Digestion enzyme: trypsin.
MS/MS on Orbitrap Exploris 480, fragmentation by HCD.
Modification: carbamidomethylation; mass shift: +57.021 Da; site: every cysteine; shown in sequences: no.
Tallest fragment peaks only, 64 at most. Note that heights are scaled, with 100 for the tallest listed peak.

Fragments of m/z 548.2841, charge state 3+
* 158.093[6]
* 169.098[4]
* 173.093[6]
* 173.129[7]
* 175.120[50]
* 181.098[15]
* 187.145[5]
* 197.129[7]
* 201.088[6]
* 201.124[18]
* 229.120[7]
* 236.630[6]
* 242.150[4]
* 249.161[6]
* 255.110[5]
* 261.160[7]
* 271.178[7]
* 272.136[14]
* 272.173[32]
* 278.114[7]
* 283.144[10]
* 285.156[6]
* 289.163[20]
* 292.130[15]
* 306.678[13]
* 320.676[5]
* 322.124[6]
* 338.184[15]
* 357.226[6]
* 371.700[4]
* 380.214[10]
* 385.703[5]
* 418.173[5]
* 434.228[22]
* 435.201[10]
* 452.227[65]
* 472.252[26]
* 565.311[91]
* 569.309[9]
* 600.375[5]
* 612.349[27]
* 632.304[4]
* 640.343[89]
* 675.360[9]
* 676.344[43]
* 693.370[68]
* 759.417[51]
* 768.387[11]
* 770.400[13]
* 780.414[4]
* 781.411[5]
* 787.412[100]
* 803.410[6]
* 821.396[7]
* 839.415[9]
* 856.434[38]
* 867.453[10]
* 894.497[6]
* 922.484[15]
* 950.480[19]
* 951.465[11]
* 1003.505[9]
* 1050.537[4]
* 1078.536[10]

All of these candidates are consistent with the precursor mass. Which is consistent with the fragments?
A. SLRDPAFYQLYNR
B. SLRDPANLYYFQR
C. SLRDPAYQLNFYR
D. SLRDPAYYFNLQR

(A)
The number of matched b and y ions is 18 for A, 11 for B, 12 for C and 11 for D.

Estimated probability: 99%
Identified fragments:
* 175.120 = y1
* 289.163 = y2
* 452.227 = y3
* 565.311 = y4
* 693.370 = y5
* 856.434 = y6
* 1003.505 = y7
* 201.124 = b2
* 357.226 = b3
* 472.252 = b4
* 236.630 = b4^2+
* 569.309 = b5
* 285.156 = b5^2+
* 640.343 = b6
* 320.676 = b6^2+
* 787.412 = b7
* 950.480 = b8
* 1078.536 = b9
* 158.093 = y1-NH3
* 272.136 = y2-NH3
* 435.201 = y3-NH3
* 676.344 = y5-NH3
* 839.415 = y6-NH3
* 173.129 = a2
* 612.349 = a6
* 759.417 = a7
* 922.484 = a8
* 1050.537 = a9
* 169.098 = int. PA
* 242.150 = int. QL
* 278.114 = int. YN
* 292.130 = int. YQ